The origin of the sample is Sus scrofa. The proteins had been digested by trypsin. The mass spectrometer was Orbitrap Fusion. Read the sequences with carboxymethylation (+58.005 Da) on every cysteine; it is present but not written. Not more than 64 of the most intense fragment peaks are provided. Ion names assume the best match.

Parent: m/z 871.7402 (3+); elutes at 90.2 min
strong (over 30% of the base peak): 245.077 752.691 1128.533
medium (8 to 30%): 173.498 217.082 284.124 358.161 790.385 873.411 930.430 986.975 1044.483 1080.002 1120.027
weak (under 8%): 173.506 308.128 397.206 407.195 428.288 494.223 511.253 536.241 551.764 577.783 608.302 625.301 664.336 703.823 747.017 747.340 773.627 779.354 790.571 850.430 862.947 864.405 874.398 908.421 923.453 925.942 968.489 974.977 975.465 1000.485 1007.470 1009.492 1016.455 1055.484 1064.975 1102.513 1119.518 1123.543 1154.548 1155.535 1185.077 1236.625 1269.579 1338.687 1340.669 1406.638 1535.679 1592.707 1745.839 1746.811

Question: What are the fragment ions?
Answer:
308.13: y2 +CK
407.20: y3 +V
536.24: y4 +E
664.34: y5 +K
779.35: y6 +D
908.42: y7 +E
1007.47: y8 +V
1154.55: y9 +F
577.78: y9++
1269.58: y10 +D
1406.64: y11 +H
703.82: y11++
1535.68: y12 +E
1745.84: y14 +PL
873.41: y14++
930.43: y15++ +N
986.98: y16++ +L
1044.48: y17++ +D
1080.00: y18++ +A
1128.53: y19++ +P
752.69: y19+++
1185.08: y20++ +L
790.39: y20+++
245.08: b2 +DE
358.16: b3 +L
864.41: y14-H2O++
1119.52: y19-H2O++
1120.03: y19-NH3++
217.08: a2
284.12: PAD internal
511.25: PADLN internal
608.30: PADLNP internal

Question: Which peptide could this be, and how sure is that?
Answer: DELPADLNPLEHDFVEDKEVCK
Estimated confidence: confident
Next best: none close